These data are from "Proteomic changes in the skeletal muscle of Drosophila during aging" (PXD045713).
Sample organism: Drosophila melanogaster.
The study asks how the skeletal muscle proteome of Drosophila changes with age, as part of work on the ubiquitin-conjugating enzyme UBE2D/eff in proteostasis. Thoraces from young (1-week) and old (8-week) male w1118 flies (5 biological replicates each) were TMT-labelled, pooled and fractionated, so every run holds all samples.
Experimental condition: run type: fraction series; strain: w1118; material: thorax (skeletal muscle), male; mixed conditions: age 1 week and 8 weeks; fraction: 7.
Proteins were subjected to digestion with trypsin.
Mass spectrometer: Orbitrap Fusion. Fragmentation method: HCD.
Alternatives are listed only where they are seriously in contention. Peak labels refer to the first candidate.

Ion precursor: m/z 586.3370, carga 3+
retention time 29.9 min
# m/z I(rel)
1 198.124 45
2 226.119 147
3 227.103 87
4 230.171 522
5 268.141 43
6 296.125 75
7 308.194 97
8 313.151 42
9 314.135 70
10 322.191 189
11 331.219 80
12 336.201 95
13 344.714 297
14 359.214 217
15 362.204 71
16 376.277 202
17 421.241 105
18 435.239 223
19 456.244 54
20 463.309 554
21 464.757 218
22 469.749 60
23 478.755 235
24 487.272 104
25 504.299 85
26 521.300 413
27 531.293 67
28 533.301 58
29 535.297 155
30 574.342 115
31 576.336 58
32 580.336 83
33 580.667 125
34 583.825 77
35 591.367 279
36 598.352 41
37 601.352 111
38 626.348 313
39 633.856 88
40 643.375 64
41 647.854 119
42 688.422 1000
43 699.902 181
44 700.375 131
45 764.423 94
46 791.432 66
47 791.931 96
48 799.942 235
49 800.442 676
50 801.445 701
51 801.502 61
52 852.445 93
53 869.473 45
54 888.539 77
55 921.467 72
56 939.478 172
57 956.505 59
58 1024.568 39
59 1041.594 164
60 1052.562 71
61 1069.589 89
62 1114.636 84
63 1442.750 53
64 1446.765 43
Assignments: [(376.277, "y1 +K(+229.16)"), (463.309, "y2 +S"), (591.367, "y3 +Q"), (688.422, "y4 +P"), (344.714, "y4++"), (801.502, "y5 +L"), (888.539, "y6 +S"), (1114.636, "y8 +PE"), (699.902, "y10++ +QR"), (359.214, "b1 +(+229.16)-E"), (487.272, "b2 +Q"), (643.375, "b3 +R"), (322.191, "b3++"), (869.473, "b5 +PE"), (435.239, "b5++"), (956.505, "b6 +S"), (478.755, "b6++"), (1069.589, "b7 +L"), (535.297, "b7++"), (583.825, "b8++ +P"), (647.854, "b9++ +Q"), (574.342, "y3-NH3"), (336.201, "y4-NH3++"), (626.348, "b3-NH3"), (362.204, "b4-NH3++"), (852.445, "b5-NH3"), (939.478, "b6-NH3"), (469.749, "b6-H2O++"), (1052.562, "b7-NH3"), (331.219, "a1"), (1041.594, "a7"), (580.336, "prec-H2O+++"), (580.667, "prec-NH3+++"), (198.124, "PQ-CO internal"), (226.119, "PQ internal"), (227.103, "PE internal"), (296.125, "PES-H2O internal"), (313.151, "PQS internal"), (314.135, "PES internal"), (230.171, "cleaved tag")]
Proposed peptides:
#1 (+229.16)-EQRPESLPQSK(+229.16) 99%
Modifications: a TMT 6/10/11-plex tag on the N-terminus and a TMT 6/10/11-plex tag on K11
Calculated monoisotopic mass: 1755.9885 Da
Mass error: +0.4 ppm
Bond coverage: 9 of 10
Precursor neutral mass: 1755.989 Da
Order not fixed by the main ion series: P4-E5